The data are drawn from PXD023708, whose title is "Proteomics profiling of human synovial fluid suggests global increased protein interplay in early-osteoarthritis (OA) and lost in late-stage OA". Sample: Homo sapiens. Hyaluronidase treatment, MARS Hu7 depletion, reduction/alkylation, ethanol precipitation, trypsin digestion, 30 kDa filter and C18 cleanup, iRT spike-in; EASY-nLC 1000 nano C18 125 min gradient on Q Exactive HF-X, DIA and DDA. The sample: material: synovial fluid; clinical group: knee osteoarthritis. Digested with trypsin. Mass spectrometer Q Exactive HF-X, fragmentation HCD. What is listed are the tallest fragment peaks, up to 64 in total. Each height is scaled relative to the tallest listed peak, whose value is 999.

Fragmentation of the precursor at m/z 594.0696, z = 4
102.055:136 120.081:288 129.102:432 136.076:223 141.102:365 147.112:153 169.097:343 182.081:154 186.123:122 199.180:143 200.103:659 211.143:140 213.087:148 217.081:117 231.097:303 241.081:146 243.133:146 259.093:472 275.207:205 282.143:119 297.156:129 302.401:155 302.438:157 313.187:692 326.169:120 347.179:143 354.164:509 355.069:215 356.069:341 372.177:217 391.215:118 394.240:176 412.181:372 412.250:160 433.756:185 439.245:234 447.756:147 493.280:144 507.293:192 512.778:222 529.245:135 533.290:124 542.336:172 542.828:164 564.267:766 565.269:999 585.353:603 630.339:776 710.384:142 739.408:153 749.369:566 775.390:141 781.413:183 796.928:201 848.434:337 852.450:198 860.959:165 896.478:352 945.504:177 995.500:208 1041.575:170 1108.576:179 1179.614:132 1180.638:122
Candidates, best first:
* EELLPAQDIK[Carbamidomethyl]ALFVSEEEKK - 0.70
Fragment annotation: 102.055 (a_1); 120.081 (immonium F); 129.102 (y_1-H2O); 147.112 (y_1); 231.097 (a_2); 241.081 (b_2-H2O); 259.093 (b_2); 275.207 (y_2); 297.156 (internal PAQ); 354.164 (b_3-H2O); 372.177 (b_3); 412.181 (internal PAQD); 493.280 (y_12^3); 533.290 (y_4); 630.339 (y_16^3); 710.384 (internal PAQDIK[Carbamidomethyl]); 739.408 (y_12^2); 749.369 (y_6); 781.413 (b_7); 796.928 (y_13^2); 848.434 (y_7); 852.450 (y_14-NH3^2); 860.959 (y_14^2); 896.478 (y_15^2); 995.500 (y_8); 1108.576 (y_9); 1179.614 (y_10)